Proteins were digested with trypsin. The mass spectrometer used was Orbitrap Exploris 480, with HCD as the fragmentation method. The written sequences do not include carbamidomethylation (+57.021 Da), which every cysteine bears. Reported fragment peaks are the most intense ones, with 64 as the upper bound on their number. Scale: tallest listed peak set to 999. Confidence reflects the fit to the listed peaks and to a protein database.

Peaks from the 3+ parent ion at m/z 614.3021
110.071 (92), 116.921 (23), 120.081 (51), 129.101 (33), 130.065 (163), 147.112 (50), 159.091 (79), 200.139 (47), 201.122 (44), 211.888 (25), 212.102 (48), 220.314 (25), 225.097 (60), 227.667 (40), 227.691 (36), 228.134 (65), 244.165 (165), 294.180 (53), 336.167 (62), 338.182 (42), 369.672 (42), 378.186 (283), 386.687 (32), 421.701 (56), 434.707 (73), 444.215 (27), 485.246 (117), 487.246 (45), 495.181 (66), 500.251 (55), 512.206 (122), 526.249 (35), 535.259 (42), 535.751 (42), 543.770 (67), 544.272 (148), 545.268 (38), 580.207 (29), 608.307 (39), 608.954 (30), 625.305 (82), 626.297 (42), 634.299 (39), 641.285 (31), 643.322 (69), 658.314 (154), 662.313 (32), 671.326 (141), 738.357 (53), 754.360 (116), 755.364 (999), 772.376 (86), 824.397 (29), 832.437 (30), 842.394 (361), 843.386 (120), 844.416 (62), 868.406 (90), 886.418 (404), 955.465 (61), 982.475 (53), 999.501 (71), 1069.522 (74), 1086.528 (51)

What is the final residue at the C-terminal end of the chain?
It is lysine (K).

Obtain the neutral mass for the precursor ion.
Taking the proton mass 1.00728 off the m/z and then multiplying by 3 gives 1839.884 Da.

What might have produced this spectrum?
HSIFWTNLSPNGGGEPK, almost certain

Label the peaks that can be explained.
y(1) (147.112), y(2) (244.165), y(5) (487.246), y(6) (544.272), y(7) (658.314), y(8) (755.364), y(8)++ (378.186), y(9) (842.394), y(9)++ (421.701), y(11) (1069.522), y(11)++ (535.259), b(2) (225.097), b(3) (338.182), b(4) (485.246), b(5) (671.326), b(5)++ (336.167), b(6) (772.376), b(6)++ (386.687), b(7) (886.418), b(8) (999.501), b(8)++ (500.251), b(9) (1086.528), b(9)++ (543.770), y(1)-H2O (129.101), y(7)-NH3 (641.285), y(8)-NH3++ (369.672), y(9)-H2O (824.397), b(6)-H2O (754.360), b(7)-H2O (868.406), b(7)-H2O++ (434.707), b(8)-NH3 (982.475), NL-CO internal (200.139), SI internal (201.122), PN internal (212.102), NL internal (228.134), PNGGGE internal (512.206), immonium H (110.071), immonium F (120.081), immonium W (159.091)

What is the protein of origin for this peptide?
Superoxide dismutase [Mn], mitochondrial (SOD2, P04179), residues 98 to 114.

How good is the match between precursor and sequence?
Expected m/z 614.3041; deviation -3.2 ppm.

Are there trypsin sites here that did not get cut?
There are none.

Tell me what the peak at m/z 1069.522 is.
At m/z 1069.522 the ion is y(11), which denotes the last 11 residues (NLSPNGGGEPK), charge 1+.